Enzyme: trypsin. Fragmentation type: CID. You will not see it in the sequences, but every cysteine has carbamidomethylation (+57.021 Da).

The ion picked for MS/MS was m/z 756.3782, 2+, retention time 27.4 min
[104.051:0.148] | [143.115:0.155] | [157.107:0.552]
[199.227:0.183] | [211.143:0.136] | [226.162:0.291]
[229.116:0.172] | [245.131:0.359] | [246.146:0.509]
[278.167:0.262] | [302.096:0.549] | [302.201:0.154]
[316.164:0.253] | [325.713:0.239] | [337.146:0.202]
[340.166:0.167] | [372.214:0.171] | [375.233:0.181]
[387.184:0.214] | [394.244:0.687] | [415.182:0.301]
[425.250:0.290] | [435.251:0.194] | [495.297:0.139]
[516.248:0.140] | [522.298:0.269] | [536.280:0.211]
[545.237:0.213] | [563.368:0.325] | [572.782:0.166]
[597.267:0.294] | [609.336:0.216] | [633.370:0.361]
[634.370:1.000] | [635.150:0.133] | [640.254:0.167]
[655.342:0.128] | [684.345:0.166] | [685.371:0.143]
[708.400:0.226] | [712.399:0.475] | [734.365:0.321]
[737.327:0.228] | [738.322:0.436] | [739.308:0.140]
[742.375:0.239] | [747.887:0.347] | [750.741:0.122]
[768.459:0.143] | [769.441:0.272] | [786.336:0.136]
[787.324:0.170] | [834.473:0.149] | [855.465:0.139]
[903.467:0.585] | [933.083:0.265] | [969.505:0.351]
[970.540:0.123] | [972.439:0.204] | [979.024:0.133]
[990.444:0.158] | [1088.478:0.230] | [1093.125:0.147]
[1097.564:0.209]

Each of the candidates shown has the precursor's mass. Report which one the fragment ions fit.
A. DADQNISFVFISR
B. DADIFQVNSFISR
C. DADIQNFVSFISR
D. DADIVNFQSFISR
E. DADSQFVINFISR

C (DADIQNFVSFISR). Compare the matched b and y ions: 5 for A, 7 for B, 10 for C, 7 for D and 4 for E.

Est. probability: 0.99
Interpreted peaks:
375.233,y3
522.298,y4
609.336,y5
708.400,y6
855.465,y7
969.505,y8
1097.564,y9
302.096,b3
415.182,b4
990.444,b9
157.107,y1-H2O
640.254,b6-NH3
786.336,b7-H2O
787.324,b7-NH3
972.439,b9-H2O
387.184,a4